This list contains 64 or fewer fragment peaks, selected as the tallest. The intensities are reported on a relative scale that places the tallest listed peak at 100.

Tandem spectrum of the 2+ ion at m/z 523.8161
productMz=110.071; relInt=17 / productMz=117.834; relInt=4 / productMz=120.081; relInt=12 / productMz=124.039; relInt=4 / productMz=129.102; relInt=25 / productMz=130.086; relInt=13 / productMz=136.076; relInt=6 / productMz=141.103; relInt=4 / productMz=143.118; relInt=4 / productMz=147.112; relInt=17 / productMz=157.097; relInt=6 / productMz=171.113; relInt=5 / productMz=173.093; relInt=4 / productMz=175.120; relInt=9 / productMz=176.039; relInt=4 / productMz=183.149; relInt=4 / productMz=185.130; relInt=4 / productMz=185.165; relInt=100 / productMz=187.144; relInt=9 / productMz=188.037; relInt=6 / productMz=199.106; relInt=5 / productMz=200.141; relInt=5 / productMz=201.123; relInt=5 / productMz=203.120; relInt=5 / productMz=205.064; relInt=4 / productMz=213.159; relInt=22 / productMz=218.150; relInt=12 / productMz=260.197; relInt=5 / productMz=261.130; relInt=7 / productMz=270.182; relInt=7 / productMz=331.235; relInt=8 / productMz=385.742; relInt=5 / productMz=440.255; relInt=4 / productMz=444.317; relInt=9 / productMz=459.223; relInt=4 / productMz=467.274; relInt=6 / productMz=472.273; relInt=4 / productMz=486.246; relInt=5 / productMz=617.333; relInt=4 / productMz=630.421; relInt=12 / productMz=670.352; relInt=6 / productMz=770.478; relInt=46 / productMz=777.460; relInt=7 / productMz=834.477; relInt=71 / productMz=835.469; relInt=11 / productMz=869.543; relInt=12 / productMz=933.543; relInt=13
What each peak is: y1-H2O 129.102; y1-NH3 130.086; y1 147.112; internal-VG 157.097; internal-LA 185.130; a2 185.165; y2-H2O 200.141; y2-NH3 201.123; internal-GM[Oxidation] 205.064; b2 213.159; y2 218.150; b3 270.182; y3 331.235; y4 444.317; y9(2+) 467.274; b5-H2O 486.246; y6 630.421; y8-CH4SO 770.478; y7 777.460; y8 834.477; y9-CH4SO 869.543; y9 933.543
Leading candidate: LVGM[Oxidation]SVLLAK
Probability: 99%
Elemental formula: C47H87N11O13S
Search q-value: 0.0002
Observed mass: 1045.618 Da

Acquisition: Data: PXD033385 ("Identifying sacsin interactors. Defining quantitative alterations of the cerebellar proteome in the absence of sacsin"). Organisms in this study: Homo sapiens and Mus musculus. Sample conditions: strain: C57BL/6; material: cerebellum; genotype: wild type; extract: whole tissue lysate (8 M urea); method: Orbitrap Exploris 480. Digestion enzyme: trypsin. Fragmentation = HCD.